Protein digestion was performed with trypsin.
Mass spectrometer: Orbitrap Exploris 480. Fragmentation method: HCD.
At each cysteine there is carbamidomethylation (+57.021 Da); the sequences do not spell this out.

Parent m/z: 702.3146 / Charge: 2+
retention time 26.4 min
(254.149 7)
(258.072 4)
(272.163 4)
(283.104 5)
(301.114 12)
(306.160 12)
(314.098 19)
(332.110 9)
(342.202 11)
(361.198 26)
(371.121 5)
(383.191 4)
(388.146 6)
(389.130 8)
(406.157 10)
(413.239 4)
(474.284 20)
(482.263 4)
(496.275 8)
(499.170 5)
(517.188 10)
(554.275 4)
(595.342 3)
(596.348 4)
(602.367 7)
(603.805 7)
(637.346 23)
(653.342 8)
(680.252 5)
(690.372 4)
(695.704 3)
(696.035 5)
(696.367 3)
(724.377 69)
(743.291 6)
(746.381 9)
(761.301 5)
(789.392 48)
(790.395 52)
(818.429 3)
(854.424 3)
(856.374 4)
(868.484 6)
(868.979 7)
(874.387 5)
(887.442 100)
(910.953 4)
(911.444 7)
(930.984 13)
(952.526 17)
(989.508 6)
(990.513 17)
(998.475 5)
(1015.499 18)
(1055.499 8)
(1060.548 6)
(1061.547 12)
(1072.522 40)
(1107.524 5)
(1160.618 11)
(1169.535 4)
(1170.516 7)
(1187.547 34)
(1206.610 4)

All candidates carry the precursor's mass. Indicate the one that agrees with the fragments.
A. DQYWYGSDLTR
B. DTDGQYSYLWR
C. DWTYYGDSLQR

B.

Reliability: firm, 99%
Fragment annotation: y2 at 361.198, y3 at 474.284, y4 at 637.346, y5 at 724.377, y6 at 887.442, y7 at 1015.499, y8 at 1072.522, y9 at 1187.547, b3 at 332.110, b4 at 389.130, b5 at 517.188, b6 at 680.252, y7-NH3 at 998.475, y8-NH3 at 1055.499, y9-H2O at 1169.535, y9-NH3 at 1170.516, b3-H2O at 314.098, b4-H2O at 371.121, int. DGQ at 301.114
Looks chimeric with: IEVATVPTVADMR (2+), giving y2 at 306.160, b3 at 342.202, b4 at 413.239, y7 at 789.392, y9 at 989.508, y10 at 1060.548